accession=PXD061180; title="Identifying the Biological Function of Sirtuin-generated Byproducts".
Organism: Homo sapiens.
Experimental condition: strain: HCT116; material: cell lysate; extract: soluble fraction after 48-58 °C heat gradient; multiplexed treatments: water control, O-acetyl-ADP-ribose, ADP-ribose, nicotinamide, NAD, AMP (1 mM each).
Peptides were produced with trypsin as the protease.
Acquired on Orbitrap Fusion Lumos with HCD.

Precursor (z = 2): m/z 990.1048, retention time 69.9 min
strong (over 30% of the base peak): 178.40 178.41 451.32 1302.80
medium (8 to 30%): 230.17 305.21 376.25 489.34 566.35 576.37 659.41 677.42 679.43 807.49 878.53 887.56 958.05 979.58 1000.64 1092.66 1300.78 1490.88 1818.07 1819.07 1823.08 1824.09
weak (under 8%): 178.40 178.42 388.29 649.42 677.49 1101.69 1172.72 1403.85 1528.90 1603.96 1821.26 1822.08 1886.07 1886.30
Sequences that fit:
1) [+304.2071]-AISTPIITAQLDK[+304.2071] (99%)
Modified residues: a TMTpro tag on the N-terminus and a TMTpro tag on K13
Elemental formula: C77[13C]14H157N17[15N]4O26
Theoretical neutral mass: 1978.1960 Da
Bond coverage: 11 of 12
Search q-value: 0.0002
Protein: DNA-directed RNA polymerase III subunit RPC1 (POLR3A, O14802)
Location: 1079-1091
Taxon: Homo sapiens
Observed mass: 1978.195 Da
Residues whose order the peaks leave open: P5-I6
Ion assignments: 451.32 = y1 | 566.35 = y2 | 679.43 = y3 | 807.49 = y4 | 878.53 = y5 | 979.58 = y6 | 1092.66 = y7 | 1302.80 = y9 | 1403.85 = y10 | 1490.88 = y11 | 1603.96 = y12 | 376.25 = b1 | 489.34 = b2 | 576.37 = b3 | 677.42 = b4 | 887.56 = b6 | 1000.64 = b7 | 1101.69 = b8 | 1172.72 = b9 | 1300.78 = b10 | 1528.90 = b12 | 659.41 = b4-H2O | 649.42 = a4 | 305.21 = intact tag